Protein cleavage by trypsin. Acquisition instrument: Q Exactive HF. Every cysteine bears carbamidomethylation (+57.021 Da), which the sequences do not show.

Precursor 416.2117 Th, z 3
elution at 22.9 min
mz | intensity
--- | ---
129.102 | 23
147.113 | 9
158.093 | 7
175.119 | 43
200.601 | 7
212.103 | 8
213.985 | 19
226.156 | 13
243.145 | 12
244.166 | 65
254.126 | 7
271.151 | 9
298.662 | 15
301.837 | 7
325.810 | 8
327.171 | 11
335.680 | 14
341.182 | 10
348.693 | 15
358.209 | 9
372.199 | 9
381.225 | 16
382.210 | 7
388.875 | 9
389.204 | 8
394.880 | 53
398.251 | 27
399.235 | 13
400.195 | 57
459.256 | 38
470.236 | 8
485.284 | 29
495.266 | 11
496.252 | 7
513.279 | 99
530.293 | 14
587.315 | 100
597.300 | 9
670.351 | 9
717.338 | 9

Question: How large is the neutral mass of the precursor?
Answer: Computed: 1245.613 Da. Method: (m/z − 1.00728) × 3.

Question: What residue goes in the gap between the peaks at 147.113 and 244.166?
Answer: The separation is 97.053, consistent with proline (P) at residue mass 97.053.

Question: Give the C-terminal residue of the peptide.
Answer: The residue is lysine (K).

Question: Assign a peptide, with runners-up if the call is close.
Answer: NRELM[Oxidation]GATNPK (very strong, 99%)

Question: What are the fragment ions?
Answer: y1-H2O = 129.102, y1 = 147.113, b3^2+ = 200.601, int NP = 212.103, y2-H2O = 226.156, y2 = 244.166, b2-NH3 = 254.126, b2 = 271.151, y3-NH3 = 341.182, y3 = 358.209, a3 = 372.199, int REL-H2O = 381.225, p-CH4SO^3+ = 394.880, int REL = 399.235, b3 = 400.195, y4 = 459.256, a4 = 485.284, b4-H2O = 495.266, b4-NH3 = 496.252, b4 = 513.279, y5 = 530.293, y6 = 587.315, y7-CH4SO = 670.351, b6 = 717.338

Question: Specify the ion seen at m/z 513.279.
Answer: m/z 513.279 is identified as b4, representing the first 4 residues (NREL), charge 1+.